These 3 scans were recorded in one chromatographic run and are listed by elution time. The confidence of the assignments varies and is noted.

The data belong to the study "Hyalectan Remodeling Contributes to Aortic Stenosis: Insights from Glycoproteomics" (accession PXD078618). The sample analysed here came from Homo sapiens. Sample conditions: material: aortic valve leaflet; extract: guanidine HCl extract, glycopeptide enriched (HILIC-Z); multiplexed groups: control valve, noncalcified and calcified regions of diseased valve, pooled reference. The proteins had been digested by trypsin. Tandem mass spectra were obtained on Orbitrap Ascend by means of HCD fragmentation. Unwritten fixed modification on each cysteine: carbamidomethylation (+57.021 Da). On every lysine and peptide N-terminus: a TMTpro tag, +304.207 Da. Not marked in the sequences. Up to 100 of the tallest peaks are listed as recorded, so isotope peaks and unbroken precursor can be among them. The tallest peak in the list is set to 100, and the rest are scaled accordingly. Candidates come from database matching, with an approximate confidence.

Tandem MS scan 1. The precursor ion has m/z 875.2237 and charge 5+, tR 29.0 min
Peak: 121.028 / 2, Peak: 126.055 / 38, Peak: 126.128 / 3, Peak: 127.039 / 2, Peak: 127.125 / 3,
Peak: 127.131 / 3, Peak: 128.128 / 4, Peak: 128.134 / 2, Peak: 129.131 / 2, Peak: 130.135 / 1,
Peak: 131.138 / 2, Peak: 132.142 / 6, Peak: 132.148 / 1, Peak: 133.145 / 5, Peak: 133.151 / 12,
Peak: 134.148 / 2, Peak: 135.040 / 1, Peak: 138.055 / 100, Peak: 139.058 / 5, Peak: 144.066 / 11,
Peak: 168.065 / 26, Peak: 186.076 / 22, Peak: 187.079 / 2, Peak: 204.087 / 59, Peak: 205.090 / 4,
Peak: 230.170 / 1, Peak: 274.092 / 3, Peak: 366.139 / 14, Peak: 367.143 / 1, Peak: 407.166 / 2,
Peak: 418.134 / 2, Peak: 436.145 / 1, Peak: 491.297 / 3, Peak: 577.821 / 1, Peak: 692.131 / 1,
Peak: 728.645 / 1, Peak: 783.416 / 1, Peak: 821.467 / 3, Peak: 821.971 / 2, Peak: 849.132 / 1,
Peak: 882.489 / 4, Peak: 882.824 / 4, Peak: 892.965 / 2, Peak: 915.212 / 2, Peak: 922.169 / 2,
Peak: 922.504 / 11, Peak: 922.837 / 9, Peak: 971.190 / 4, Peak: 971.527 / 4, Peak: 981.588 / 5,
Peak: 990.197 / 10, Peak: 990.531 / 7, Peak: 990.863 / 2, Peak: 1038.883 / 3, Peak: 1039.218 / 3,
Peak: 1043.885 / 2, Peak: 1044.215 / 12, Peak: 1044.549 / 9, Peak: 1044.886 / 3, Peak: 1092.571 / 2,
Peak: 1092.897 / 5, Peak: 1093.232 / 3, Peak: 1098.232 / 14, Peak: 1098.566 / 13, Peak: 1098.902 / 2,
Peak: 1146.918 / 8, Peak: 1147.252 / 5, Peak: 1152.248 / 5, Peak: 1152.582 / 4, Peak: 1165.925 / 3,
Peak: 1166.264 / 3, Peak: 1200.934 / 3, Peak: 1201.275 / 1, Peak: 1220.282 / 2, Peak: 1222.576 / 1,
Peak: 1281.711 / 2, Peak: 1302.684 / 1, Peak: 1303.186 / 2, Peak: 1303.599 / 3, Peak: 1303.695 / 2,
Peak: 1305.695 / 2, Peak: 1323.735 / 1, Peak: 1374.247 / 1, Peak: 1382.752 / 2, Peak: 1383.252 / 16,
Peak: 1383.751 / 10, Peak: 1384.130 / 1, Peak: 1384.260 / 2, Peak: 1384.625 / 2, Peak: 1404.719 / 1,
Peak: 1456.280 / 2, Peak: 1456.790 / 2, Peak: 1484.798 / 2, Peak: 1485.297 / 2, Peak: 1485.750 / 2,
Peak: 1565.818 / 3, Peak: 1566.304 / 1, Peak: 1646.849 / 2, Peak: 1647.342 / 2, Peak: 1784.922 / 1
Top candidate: no confident match

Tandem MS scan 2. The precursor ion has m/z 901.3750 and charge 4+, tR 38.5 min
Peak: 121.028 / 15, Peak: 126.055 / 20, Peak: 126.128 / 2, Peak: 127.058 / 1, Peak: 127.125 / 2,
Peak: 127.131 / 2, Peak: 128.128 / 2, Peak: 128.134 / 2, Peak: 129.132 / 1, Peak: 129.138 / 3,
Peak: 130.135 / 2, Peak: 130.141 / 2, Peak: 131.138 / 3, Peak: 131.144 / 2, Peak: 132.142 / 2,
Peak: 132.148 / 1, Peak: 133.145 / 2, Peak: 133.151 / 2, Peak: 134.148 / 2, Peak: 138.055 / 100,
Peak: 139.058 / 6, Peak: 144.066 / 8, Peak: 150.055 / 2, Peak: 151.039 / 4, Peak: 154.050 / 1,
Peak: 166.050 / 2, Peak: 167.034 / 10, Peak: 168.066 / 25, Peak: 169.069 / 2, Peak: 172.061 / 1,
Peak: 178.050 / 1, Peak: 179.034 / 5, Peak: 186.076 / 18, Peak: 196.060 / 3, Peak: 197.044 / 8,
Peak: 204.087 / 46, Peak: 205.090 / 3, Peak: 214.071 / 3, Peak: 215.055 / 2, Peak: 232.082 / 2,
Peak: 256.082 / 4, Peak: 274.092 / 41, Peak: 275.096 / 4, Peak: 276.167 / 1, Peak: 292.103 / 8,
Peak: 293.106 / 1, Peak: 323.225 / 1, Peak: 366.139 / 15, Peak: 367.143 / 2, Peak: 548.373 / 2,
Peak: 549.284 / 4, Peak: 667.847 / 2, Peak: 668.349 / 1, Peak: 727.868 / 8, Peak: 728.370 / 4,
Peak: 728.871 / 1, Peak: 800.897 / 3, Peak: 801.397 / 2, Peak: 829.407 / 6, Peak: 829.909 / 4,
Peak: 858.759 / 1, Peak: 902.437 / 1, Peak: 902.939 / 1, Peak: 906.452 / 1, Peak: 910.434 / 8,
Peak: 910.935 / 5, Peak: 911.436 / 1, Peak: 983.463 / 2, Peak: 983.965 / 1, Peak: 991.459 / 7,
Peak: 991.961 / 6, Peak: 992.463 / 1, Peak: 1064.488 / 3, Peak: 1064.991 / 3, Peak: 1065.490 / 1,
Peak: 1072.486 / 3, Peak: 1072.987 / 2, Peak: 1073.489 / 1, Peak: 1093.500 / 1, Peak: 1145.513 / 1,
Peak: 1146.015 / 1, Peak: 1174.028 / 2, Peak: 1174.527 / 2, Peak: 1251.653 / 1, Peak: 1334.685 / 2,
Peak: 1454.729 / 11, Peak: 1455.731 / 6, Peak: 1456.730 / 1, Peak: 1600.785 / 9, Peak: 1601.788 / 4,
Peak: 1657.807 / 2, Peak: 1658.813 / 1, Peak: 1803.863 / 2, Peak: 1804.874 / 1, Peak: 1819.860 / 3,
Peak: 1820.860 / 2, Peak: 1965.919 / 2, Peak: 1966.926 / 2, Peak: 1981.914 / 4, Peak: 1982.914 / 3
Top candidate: EDALN[Glycan:HexNAc4Hex5Fuc1NeuAc2]ETR (0.90)
Matched peaks: reporter ion = 126.128, reporter ion = 127.125, reporter ion = 127.131, reporter ion = 128.128, reporter ion = 128.134, reporter ion = 129.132, reporter ion = 129.138, reporter ion = 130.135, reporter ion = 130.141, reporter ion = 131.138, reporter ion = 131.144, reporter ion = 132.142, reporter ion = 132.148, reporter ion = 133.145, reporter ion = 133.151, reporter ion = 134.148, oxonium HexNAc fragment = 138.055, oxonium HexNAc fragment isotope = 139.058, oxonium HexNAc fragment = 144.066, oxonium HexNAc-2H2O = 168.066, oxonium HexNAc-2H2O isotope = 169.069, oxonium HexNAc-H2O = 186.076, oxonium HexNAc = 204.087, oxonium HexNAc isotope = 205.090, oxonium NeuAc-H2O = 274.092, oxonium NeuAc-H2O isotope = 275.096, y2 = 276.167, oxonium NeuAc = 292.103, oxonium NeuAc isotope = 293.106, oxonium HexHexNAc = 366.139, oxonium HexHexNAc isotope = 367.143, b2 = 549.284, Y1++ = 727.868, Y1++ isotope = 728.370, Y1++ 2nd isotope = 728.871, Y1+Fuc++ = 800.897, Y1+Fuc++ isotope = 801.397, Y2++ = 829.407, Y2++ isotope = 829.909, Y3++ = 910.434, Y3++ isotope = 910.935, Y3++ 2nd isotope = 911.436, Y4++ = 991.459, Y4++ isotope = 991.961, Y4++ 2nd isotope = 992.463, Y5++ = 1072.486, Y5++ isotope = 1072.987, Y5++ 2nd isotope = 1073.489, Y0 = 1251.653, Y1 = 1454.729, Y1 isotope = 1455.731, Y1 2nd isotope = 1456.730, Y1+Fuc = 1600.785, Y1+Fuc isotope = 1601.788, Y2 = 1657.807, Y2 isotope = 1658.813, Y2+Fuc = 1803.863, Y2+Fuc isotope = 1804.874, Y3 = 1819.860, Y3 isotope = 1820.860, Y4 = 1981.914, Y4 isotope = 1982.914

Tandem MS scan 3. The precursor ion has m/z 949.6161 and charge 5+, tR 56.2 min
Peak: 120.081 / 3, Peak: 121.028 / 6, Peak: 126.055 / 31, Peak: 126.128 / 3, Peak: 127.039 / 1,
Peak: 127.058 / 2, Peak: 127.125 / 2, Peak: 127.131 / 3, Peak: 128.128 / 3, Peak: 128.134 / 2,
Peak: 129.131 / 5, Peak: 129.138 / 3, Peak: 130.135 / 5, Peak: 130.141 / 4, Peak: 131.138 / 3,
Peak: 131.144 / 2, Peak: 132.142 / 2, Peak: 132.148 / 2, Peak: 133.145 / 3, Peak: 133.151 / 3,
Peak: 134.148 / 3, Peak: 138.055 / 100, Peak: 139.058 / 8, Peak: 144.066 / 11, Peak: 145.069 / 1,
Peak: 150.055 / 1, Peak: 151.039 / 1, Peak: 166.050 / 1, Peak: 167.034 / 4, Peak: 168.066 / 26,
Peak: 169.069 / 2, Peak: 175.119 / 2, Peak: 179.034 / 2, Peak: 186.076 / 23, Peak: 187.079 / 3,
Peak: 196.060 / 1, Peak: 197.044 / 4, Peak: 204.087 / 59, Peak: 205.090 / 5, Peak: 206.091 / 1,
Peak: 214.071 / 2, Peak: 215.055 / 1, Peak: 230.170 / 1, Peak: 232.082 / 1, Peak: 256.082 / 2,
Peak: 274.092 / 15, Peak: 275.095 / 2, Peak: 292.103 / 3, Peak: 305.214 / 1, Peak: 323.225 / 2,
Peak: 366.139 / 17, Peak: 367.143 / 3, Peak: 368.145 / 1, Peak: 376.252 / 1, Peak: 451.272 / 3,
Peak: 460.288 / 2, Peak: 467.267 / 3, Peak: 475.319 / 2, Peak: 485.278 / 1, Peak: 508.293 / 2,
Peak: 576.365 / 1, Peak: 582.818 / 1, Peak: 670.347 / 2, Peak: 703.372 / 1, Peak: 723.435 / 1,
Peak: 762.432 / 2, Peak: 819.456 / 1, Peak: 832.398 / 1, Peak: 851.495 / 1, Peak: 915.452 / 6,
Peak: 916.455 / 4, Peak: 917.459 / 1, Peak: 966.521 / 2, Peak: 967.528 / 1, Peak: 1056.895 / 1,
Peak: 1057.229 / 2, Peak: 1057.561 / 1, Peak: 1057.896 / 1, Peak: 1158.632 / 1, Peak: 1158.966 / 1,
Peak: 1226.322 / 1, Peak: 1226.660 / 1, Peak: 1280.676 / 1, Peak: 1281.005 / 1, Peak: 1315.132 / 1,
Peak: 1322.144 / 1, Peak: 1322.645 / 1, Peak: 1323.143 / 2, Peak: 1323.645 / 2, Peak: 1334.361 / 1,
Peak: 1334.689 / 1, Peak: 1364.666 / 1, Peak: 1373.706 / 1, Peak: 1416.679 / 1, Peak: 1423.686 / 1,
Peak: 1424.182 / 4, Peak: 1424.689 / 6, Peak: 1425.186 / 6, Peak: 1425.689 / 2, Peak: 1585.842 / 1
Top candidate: GLTFQQNASSMCVPDQDTAIR with an N-glycan of about 2101 Da, composition not settled (0.90)
Matched peaks: imm F = 120.081, reporter ion = 126.128, reporter ion = 127.125, reporter ion = 127.131, reporter ion = 128.128, reporter ion = 128.134, reporter ion = 129.131, reporter ion = 129.138, reporter ion = 130.135, reporter ion = 130.141, reporter ion = 131.138, reporter ion = 131.144, reporter ion = 132.142, reporter ion = 132.148, reporter ion = 133.145, reporter ion = 133.151, reporter ion = 134.148, oxonium HexNAc fragment = 138.055, oxonium HexNAc fragment isotope = 139.058, oxonium HexNAc fragment = 144.066, oxonium HexNAc fragment isotope = 145.069, oxonium HexNAc-2H2O = 168.066, oxonium HexNAc-2H2O isotope = 169.069, y1 = 175.119, oxonium HexNAc-H2O = 186.076, oxonium HexNAc-H2O isotope = 187.079, oxonium HexNAc = 204.087, oxonium HexNAc isotope = 205.090, oxonium HexNAc 2nd isotope = 206.091, oxonium NeuAc-H2O = 274.092, oxonium NeuAc-H2O isotope = 275.095, oxonium NeuAc = 292.103, tag ion = 305.214, oxonium HexHexNAc = 366.139, oxonium HexHexNAc isotope = 367.143, oxonium HexHexNAc 2nd isotope = 368.145, y4 = 460.288, b2 = 475.319, b3 = 576.365, y6 = 703.372, b5 = 851.495, y8 = 915.452, y8 isotope = 916.455, y8 2nd isotope = 917.459, Y0++ = 1322.144, Y0++ isotope = 1322.645, Y0++ 2nd isotope = 1323.143, Y0++ 3rd isotope = 1323.645, Y1++ = 1423.686